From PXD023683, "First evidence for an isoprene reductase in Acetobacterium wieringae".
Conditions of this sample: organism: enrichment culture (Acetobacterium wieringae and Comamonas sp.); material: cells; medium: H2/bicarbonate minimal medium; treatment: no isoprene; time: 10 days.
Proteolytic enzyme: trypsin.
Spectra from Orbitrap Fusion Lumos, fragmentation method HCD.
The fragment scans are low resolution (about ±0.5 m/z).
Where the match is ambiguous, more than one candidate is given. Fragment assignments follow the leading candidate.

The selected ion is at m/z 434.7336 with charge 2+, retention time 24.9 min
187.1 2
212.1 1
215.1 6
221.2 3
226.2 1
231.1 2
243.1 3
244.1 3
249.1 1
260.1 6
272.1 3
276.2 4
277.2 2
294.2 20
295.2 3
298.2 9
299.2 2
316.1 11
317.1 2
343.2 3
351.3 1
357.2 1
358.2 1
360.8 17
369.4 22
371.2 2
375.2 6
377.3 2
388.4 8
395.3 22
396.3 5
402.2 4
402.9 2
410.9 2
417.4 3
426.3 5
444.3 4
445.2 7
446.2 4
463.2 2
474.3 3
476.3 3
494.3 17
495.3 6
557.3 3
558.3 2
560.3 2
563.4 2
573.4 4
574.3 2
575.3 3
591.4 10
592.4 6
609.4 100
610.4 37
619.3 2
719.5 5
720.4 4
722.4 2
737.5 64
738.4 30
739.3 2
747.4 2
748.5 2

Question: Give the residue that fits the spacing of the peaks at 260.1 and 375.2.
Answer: The match is aspartate (D): gap 115.1, residue mass 115.0.

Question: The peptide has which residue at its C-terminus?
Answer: The residue is lysine (K).

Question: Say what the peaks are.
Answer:
294.2 y2+ +FK
395.3 y3+ +T
494.3 y4+ +V
609.4 y5+ +D
737.5 y6+ +K
369.4 y6++
260.1 b2+ +MK
375.2 b3+ +D
474.3 b4+ +V
575.3 b5+ +T
722.4 b6+ +F
276.2 y2-H2O+
476.3 y4-H2O+
591.4 y5-H2O+
719.5 y6-H2O+
243.1 b2-NH3+
557.3 b5-H2O+
396.3 y3+ M+1
495.3 y4+ M+1
610.4 y5+ M+1
738.4 y6+ M+1

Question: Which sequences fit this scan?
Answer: MKDVTFK
Confidence: almost certain, 99%

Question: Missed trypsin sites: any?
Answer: Missed cleavage count: 1; located after K2.